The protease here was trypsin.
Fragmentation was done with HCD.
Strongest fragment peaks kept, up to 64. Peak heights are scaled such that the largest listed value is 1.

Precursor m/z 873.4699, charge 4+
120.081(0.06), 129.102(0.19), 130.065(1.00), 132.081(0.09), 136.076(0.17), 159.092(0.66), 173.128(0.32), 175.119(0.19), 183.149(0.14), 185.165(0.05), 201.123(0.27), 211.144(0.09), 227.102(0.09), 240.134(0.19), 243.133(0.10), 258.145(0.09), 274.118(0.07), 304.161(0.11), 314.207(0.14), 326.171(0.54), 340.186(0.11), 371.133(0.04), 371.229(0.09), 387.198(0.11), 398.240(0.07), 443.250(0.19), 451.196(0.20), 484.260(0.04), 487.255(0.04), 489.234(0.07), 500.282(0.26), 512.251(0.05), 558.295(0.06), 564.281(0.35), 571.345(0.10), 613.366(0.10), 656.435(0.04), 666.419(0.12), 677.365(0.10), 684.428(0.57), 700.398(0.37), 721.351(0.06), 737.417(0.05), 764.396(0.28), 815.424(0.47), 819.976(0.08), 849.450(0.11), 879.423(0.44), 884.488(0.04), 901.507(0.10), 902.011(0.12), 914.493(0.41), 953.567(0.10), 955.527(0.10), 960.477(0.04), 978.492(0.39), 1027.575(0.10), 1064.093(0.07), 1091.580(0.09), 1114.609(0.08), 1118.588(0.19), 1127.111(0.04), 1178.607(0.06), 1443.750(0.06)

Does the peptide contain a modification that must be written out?
Yes. Modification entry: oxidation on M28.

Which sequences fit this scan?
SLIEKIPTAKPELFAYPLDWSIVDSILM(+15.99)ER (99%)

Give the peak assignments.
[(175.119, "y1"), (304.161, "y2"), (451.196, "y3"), (564.281, "y4"), (677.365, "y5"), (764.396, "y6"), (879.423, "y7"), (978.492, "y8"), (1091.580, "y9"), (1178.607, "y10"), (201.123, "b2"), (314.207, "b3"), (443.250, "b4"), (571.345, "b5"), (684.428, "b6"), (953.567, "b9"), (819.976, "b15++"), (901.507, "b16++"), (1064.093, "b19++"), (387.198, "y3-CH4SO"), (500.282, "y4-CH4SO"), (613.366, "y5-CH4SO"), (700.398, "y6-CH4SO"), (815.424, "y7-CH4SO"), (914.493, "y8-CH4SO"), (960.477, "y8-H2O"), (1027.575, "y9-CH4SO"), (1114.609, "y10-CH4SO"), (666.419, "b6-H2O"), (173.128, "a2"), (656.435, "a6"), (183.149, "internal-IP-CO"), (211.144, "internal-IP"), (227.102, "internal-PE"), (240.134, "internal-EK-H2O"), (243.133, "internal-IE"), (258.145, "internal-EK"), (274.118, "internal-WS"), (326.171, "internal-PLD"), (340.186, "internal-PEL"), (371.229, "internal-IEK"), (398.240, "internal-PTAK"), (487.255, "internal-PELF"), (489.234, "internal-YPLD"), (512.251, "internal-PLDW"), (558.295, "internal-PELFA"), (721.351, "internal-PELFAY"), (120.081, "imm F"), (136.076, "imm Y"), (159.092, "imm W"), (902.011, "b16++ isotope")]

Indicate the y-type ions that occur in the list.
y1, y2, y3, y4, y5, y6, y7, y8, y9 and y10.